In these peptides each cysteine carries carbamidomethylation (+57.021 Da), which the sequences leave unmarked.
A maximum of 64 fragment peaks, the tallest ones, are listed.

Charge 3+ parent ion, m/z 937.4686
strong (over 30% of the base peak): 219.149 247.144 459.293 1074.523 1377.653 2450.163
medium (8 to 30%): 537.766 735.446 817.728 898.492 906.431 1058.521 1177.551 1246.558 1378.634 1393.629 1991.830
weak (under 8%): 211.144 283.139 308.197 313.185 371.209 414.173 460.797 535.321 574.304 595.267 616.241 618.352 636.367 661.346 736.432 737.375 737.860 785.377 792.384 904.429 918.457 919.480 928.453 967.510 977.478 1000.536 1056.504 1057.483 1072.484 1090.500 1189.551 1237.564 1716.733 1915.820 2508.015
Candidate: VFLPPIGGLTVYCFGDPANMSDPSKK, probability 99%
Theoretical neutral mass: 2809.3819 Da
Intensity explained: 56%
Bonds covered: 14 of 25
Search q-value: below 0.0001
From protein: GTP cyclohydrolase II (SMACR_07018, A0A8S8ZCW7)
Protein positions: 303-328
Protein's organism: Sordaria macrospora
Observed mass: 2809.384 Da
Order not shown by the fragments: V1-F2, P5-I6, G7-V11, Y12-C13, S21-D22, P23-K26
Fragment ions: 211.144 -> internal-LP, 219.149 -> a2, 247.144 -> b2, 283.139 -> internal-PAN, 308.197 -> internal-LPP, 313.185 -> internal-PSK, 459.293 -> y4, 535.321 -> internal-PPIGGL, 537.766 -> y10^2, 616.241 -> internal-PANMSD, 661.346 -> y6, 792.384 -> y7, 817.728 -> y23^3, 906.431 -> y8, 977.478 -> y9, 1056.504 -> y10-H2O, 1057.483 -> y10-NH3, 1072.484 -> y20^2, 1074.523 -> y10, 1177.551 -> y22^2, 1189.551 -> y11, 1246.558 -> y12, 1393.629 -> y13, 1716.733 -> y15

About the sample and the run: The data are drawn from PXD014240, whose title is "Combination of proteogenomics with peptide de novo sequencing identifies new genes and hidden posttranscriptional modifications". In terms of species, the sample is from Sordaria macrospora. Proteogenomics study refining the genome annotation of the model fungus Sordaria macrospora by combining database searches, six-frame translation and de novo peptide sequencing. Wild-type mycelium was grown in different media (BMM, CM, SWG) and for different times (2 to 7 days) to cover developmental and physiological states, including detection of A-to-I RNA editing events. Sample details: strain: R19027 (wild type); genotype: wild type; genome: PRJNA391581; material: mycelium; time: 7 days; medium: BMM liquid medium; method: trypsin digestion, pH 8. The peptides result from digestion with trypsin.